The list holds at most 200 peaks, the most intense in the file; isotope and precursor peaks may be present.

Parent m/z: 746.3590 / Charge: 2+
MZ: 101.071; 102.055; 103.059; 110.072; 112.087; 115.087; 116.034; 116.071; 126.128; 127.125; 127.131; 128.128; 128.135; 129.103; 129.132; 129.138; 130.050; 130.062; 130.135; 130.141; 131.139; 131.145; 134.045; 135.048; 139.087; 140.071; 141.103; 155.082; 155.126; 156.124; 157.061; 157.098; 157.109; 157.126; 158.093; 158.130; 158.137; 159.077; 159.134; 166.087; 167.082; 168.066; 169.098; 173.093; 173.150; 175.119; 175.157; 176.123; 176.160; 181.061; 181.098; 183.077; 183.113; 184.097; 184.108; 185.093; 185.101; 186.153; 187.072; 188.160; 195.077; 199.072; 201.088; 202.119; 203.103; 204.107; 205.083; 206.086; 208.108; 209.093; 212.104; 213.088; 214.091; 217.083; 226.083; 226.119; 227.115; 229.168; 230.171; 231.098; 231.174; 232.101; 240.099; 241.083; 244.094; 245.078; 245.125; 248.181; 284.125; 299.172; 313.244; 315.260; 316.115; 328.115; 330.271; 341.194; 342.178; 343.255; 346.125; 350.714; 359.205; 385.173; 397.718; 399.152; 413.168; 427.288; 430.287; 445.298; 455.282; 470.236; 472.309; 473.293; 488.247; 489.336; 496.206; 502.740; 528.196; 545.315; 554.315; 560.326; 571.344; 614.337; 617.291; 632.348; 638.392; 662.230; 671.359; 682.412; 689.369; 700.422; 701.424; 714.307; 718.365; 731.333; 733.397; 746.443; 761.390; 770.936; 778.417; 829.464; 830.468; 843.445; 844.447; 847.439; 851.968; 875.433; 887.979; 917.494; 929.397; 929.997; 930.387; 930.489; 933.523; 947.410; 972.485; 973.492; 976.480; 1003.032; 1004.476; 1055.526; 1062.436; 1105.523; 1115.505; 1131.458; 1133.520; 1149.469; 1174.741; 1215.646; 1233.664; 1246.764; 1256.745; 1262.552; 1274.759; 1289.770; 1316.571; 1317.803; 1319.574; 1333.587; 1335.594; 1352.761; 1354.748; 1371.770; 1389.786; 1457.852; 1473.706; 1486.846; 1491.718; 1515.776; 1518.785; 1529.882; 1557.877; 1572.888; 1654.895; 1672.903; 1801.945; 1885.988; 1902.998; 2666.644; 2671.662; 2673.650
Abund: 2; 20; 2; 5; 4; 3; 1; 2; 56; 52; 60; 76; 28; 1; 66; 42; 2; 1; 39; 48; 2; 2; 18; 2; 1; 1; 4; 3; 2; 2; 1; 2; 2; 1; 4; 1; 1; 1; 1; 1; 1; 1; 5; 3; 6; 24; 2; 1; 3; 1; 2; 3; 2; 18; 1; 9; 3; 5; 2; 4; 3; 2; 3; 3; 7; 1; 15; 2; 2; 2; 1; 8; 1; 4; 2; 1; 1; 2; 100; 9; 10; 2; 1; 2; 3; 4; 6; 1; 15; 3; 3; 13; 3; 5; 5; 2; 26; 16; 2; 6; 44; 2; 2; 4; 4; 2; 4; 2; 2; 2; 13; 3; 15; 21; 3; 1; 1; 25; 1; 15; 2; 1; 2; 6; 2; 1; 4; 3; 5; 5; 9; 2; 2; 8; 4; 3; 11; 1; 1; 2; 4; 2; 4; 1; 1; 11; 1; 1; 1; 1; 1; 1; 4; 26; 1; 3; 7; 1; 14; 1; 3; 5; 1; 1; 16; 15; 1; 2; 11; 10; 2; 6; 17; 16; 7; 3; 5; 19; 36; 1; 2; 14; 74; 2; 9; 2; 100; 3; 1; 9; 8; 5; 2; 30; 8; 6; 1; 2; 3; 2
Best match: [TMT6plex]-LSDSENEEPSR
Conf.: 0.99
PTMs: a TMT 6/10/11-plex tag on the N-terminus | Chemical formula: C57[13C]4H99N16[15N]O26 | Matched intensity: 59% | Cleavages seen: 9 of 10 | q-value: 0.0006 | Protein: E3 ubiquitin-protein ligase RNF169 (RNF169, Q8NCN4) | Residues: 246-256 | Precursor neutral mass: 1490.703 Da
Peak labels: 175.119 y1, 359.205 y3, 488.247 y4, 617.291 y5, 731.333 y6, 947.410 y8, 1062.436 y9, 1149.469 y10, 343.255 b1, 430.287 b2, 545.315 b3, 632.348 b4, 761.390 b5, 875.433 b6, 1004.476 b7, 1133.520 b8, 157.109 y1-H2O, 158.093 y1-NH3, 245.125 y2-NH3, 341.194 y3-H2O, 342.178 y3-NH3, 470.236 y4-H2O, 714.307 y6-NH3, 929.397 y8-H2O, 930.387 y8-NH3, 1131.458 y10-H2O, 614.337 b4-H2O, 1115.505 b8-H2O, 315.260 a1, 733.397 a5, 847.439 a6, 976.480 a7, 1105.523 a8, 1491.718 prec, 102.055 Imm-E, 112.087 Imm-R-NH3, 230.171 tag ion, 126.128 tag reporter, 127.125 tag reporter, 127.131 tag reporter, 128.128 tag reporter, 128.135 tag reporter, 129.132 tag reporter, 129.138 tag reporter, 130.135 tag reporter, 130.141 tag reporter, 131.139 tag reporter, 131.145 tag reporter, 103.059 Imm-E M+1, 176.123 y1 M+1, 231.174 tag ion M+1

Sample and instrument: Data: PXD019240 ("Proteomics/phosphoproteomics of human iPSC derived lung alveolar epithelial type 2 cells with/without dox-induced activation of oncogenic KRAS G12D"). In terms of species, the sample is from Homo sapiens. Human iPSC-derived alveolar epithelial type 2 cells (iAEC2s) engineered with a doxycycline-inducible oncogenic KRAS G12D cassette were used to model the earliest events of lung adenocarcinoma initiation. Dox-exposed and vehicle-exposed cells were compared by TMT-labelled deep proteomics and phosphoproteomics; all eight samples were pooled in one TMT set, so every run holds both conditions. Sample conditions: strain: iPSC line with NKX2-1 GFP and SFTPC tdTomato reporters; material: iPSC-derived alveolar epithelial type 2 cells; genotype: doxycycline-inducible KRAS G12D in AAVS1; extract: whole proteome; tmt mix: doxycycline vs vehicle. enzyme=trypsin. Source instrument: Q Exactive HF-X. Peaks come from MaxQuant's processed lists, in which most multiply charged fragments are given as 1+.